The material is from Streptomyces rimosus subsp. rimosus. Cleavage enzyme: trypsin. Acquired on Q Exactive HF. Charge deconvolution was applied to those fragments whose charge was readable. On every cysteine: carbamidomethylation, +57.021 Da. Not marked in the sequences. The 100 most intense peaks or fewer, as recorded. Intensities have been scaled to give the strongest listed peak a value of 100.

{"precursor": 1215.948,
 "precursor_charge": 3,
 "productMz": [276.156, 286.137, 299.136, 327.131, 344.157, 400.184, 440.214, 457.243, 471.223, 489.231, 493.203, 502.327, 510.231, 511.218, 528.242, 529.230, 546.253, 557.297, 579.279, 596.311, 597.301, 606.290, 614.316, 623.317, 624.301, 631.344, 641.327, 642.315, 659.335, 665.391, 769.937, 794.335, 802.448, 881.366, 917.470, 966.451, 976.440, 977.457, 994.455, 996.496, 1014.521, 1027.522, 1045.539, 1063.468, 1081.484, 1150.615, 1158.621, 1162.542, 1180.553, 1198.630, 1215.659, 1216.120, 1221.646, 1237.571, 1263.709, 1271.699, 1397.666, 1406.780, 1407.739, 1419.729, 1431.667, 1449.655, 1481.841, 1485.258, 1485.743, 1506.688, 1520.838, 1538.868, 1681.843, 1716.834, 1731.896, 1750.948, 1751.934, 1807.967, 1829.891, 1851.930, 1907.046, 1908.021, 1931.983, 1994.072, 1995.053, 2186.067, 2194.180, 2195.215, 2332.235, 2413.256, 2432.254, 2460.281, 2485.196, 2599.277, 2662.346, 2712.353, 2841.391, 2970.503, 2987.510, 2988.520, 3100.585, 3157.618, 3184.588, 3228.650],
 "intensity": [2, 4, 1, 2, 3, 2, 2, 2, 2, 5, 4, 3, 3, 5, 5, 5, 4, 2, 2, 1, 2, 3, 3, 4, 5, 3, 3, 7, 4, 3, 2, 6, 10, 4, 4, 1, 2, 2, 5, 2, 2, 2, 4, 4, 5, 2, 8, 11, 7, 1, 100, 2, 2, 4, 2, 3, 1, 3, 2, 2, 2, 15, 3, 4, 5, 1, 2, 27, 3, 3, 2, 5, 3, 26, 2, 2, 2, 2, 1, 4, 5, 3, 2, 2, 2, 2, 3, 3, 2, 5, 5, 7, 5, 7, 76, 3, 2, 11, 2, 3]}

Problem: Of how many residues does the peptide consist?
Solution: Residues: 34.

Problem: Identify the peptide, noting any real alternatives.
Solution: TTTNAGIPVESDEHSLSVGPDGPLLLQDHYLIEK (confidence 0.99)

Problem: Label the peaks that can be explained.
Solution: 276.156 = y2; 286.137 = b3-H2O; 327.131 = GPDG internal; 344.157 = TNAG internal; 400.184 = b4-H2O; 471.223 = b5-H2O; 489.231 = b5; 502.327 = y4; 528.242 = b6-H2O; 529.230 = b6-NH3; 546.253 = b6; 631.344 = a7; 641.327 = b7-H2O; 642.315 = b7-NH3; 659.335 = b7; 665.391 = y5; 769.937 = y13 2+; 802.448 = y6; 917.470 = y7; 1027.522 = y8-H2O; 1045.539 = y8; 1158.621 = y9; 1221.646 = y22-H2O 2+; 1271.699 = y10; 1481.841 = y12; 1485.258 = y27-H2O 2+; 1520.838 = y13-H2O; 1538.868 = y13; 1750.948 = y15; 1807.967 = y16; 1907.046 = y17; 1994.072 = y18; 2194.180 = y20; 2460.281 = y22; 2662.346 = y24; 2712.353 = b27-NH3; 2970.503 = y27-NH3; 2987.510 = y27; 2988.520 = y27 iso1; 3100.585 = y28; 3157.618 = y29; 3228.650 = y30

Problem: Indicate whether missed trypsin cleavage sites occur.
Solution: The peptide contains none.

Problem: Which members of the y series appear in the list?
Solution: y2, y4, y5, y6, y7, y8, y9, y10, y12, y13, y15, y16, y17, y18, y20, y22, y24, y27, y28, y29 and y30.